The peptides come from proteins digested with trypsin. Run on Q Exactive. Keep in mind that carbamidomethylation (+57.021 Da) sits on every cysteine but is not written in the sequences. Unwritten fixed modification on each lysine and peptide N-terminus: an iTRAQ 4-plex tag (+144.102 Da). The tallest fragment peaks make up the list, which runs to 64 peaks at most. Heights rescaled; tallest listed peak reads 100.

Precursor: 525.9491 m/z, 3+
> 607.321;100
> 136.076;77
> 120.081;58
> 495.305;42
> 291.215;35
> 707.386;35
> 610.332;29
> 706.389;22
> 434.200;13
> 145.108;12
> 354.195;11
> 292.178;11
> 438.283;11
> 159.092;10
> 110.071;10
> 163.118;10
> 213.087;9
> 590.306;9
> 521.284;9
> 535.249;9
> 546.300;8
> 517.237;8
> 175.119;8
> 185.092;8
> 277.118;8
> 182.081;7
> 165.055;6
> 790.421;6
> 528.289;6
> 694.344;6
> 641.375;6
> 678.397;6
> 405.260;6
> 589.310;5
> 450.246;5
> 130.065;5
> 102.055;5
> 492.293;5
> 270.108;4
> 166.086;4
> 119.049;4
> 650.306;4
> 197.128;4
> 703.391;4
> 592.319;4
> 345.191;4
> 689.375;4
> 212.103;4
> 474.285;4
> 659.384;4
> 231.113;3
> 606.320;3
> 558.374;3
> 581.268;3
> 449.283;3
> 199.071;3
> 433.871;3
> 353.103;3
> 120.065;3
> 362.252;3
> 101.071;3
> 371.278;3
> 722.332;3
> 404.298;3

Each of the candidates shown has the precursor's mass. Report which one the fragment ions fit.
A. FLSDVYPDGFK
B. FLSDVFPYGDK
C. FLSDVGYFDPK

A; FLSDVYPDGFK. Matches among the b and y ions: 11 for A, 6 for B and 6 for C.

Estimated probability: 99%
Peak identities: b4 = 607.321 | imm. Y = 136.076 | imm. F = 120.081 | y3 = 495.305 | y1 = 291.215 | y5 = 707.386 | y4 = 610.332 | b5 = 706.389 | tag ion = 145.108 | y5(2+) = 354.195 | b1 = 292.178 | y2 = 438.283 | int. PD = 213.087 | int. PD-28 = 185.092 | a5 = 678.397 | b2 = 405.260 | b4-18 = 589.310 | b3 = 492.293 | int. PDG = 270.108 | y4-18 = 592.319 | y5-18(2+) = 345.191 | y5-18 = 689.375 | b3-18 = 474.285